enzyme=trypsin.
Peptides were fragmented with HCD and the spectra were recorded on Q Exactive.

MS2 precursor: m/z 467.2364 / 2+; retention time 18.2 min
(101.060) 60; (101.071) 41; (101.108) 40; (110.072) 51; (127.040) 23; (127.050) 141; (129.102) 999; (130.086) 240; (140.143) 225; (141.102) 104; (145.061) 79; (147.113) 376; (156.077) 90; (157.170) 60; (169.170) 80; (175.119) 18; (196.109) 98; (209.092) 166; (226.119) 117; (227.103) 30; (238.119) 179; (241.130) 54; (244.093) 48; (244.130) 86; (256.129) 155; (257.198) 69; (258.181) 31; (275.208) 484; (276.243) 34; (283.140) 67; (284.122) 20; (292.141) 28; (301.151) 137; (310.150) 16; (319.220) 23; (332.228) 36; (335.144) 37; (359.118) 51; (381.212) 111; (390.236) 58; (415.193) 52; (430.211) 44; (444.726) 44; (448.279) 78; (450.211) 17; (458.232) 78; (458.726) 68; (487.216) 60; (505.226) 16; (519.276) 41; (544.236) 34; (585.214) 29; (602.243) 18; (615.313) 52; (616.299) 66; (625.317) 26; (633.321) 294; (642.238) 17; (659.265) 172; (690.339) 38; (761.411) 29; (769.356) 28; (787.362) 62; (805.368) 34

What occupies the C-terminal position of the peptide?
Residue: lysine (K).

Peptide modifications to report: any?
Yes. Modification list: carbamidomethylation on the N-terminus.

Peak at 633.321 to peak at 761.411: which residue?
The gap equals 128.090 and corresponds to lysine (K), which has a residue mass of 128.095.

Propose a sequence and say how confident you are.
[Carbamidomethyl]-DKNEDKK (prob. 85%) / D[Carbamidomethyl]KNEDKK (prob. 5%)
Too few site-determining ions to place the modification firmly.

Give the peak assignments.
imm. K 101.108
y1-H2O 129.102
y1-NH3 130.086
a1 145.061
y1 147.113
NE internal 244.093
DK internal 244.130
y2-H2O 257.198
y2-NH3 258.181
y2 275.208
b2-H2O 283.140
b2-NH3 284.122
b2 301.151
NED internal 359.118
y6++ 381.212
y3 390.236
b3 415.193
precursor-H2O++ 458.232
precursor-NH3++ 458.726
KNED internal 487.216
y4 519.276
b4 544.236
y5-H2O 615.313
y5-NH3 616.299
y5 633.321
b5-NH3 642.238
b5 659.265
y6 761.411
b6-H2O 769.356
b6 787.362

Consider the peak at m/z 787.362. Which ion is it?
It is b6 at m/z 787.362: the first 6 residues (DKNEDK), charge 1+.

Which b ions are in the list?
b2, b3, b4, b5 and b6.

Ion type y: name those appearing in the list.
y1, y2, y3, y4, y5 and y6.

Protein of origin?
Protein S100-A7A (S100A7A, Q86SG5), residues 63 to 69; it is shared, with other genes numbering 1.